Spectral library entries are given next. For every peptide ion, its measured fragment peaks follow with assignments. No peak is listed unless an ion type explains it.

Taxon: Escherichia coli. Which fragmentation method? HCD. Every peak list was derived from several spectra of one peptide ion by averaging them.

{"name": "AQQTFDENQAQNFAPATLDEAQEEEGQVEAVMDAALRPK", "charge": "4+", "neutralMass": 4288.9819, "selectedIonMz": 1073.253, "mass_to_charge": [173.092,183.077,186.088,187.144,197.129,200.103,201.087,212.103,215.139,228.135,230.114,234.124,244.166,245.077,252.134,262.118,270.145,311.135,328.161,333.156,400.268,411.197,429.209,498.255,513.350,558.268,576.279,584.389,627.295,655.425,770.450,901.495,1000.560,1071.593,1158.045,1200.643,1214.596,1215.085,1299.699,1340.646,1349.153,1484.779,1613.827,1742.868], "rel": [0.05,0.20,0.06,0.04,0.06,0.49,0.09,0.08,0.06,0.07,0.06,0.11,0.17,0.07,0.21,0.13,0.20,0.10,0.21,0.11,0.13,0.08,0.16,0.18,0.10,0.15,0.12,0.14,0.13,0.43,0.21,0.39,0.16,0.27,0.35,0.33,0.14,0.24,0.15,0.24,1.00,0.17,0.12,0.11], "ann": ["int AT","b(2)-NH3","int GQ","int TL-CO","int TL-H2O","b(2)","int EA","int QT-H2O","int TL","int QV","int QT","int NF-CO","y(2)","int DE","int PAT-H2O","int NF","int PAT","b(3)-NH3","b(3)","int NFA","y(3)","b(4)-H2O","b(4)","int PATLD","y(4)","b(5)-H2O","b(5)","y(5)","int PATLDE","y(6)","y(7)","y(8)","y(9)","y(10)","y(21)²⁺","y(11)","y(22)²⁺","y(22)²⁺ 13C","y(12)","y(25)-NH3²⁺","y(25)²⁺","y(14)","y(15)","y(16)"]}
P(correct): 0.99

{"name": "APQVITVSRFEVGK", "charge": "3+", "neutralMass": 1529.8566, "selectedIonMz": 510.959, "mass_to_charge": [120.081,129.102,130.087,141.102,147.113,157.097,169.097,173.128,183.113,185.165,186.124,187.108,187.144,197.128,198.124,200.139,201.124,204.135,213.160,215.139,226.119,228.134,303.203,325.187,396.224,461.260,487.281,568.327,579.316,617.861,672.884,673.381,681.890,822.446,921.512,1022.563,1135.645], "rel": [0.61,1.00,0.33,0.61,0.50,0.10,0.39,0.10,0.18,0.35,0.16,0.07,0.09,0.12,0.14,0.25,0.10,0.48,0.14,0.12,0.66,0.17,0.22,0.21,0.07,0.08,0.58,0.35,0.08,0.40,0.12,0.30,0.21,0.17,0.12,0.37,0.18], "ann": ["immonium F","y(1)-H2O","y(1)-NH3","a(2)","y(1)","int VG","b(2)","int TV-CO","int TV-H2O","int VI-CO","y(2)-H2O","y(2)-NH3","int IT-CO","int IT-H2O","int PQ-CO","int QV-CO","int TV","y(2)","int VI","int IT","int PQ","int QV","y(3)","int PQV","b(4)","y(8)²⁺","y(13)³⁺","y(10)²⁺","y(5)","y(11)²⁺","y(12)-H2O²⁺","y(12)-NH3²⁺","y(12)²⁺","y(7)","y(8)","y(9)","y(10)"]}
P(correct): 0.99

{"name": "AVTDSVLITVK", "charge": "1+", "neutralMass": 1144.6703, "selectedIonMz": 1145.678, "mass_to_charge": [84.081,86.097,129.102,147.113,171.113,246.181,300.192,347.228,387.188,415.219,456.208,460.312,474.218,545.294,555.278,573.291,573.397,668.359,686.372,759.497,882.495], "rel": [0.11,0.30,0.20,0.38,0.24,0.20,0.09,0.78,0.20,0.15,0.37,0.72,0.60,0.20,0.98,0.93,0.64,0.50,1.00,0.18,0.30], "ann": ["immonium K-NH3","immonium L/I","y(1)-H2O","y(1)","b(2)","y(2)","int SVL","y(3)","b(4)","int DSVL","b(5)-H2O","y(4)","b(5)","a(6)","b(6)-H2O","b(6)","y(5)","b(7)-H2O","b(7)","y(7)","b(9)-H2O"]}
P(correct): 0.99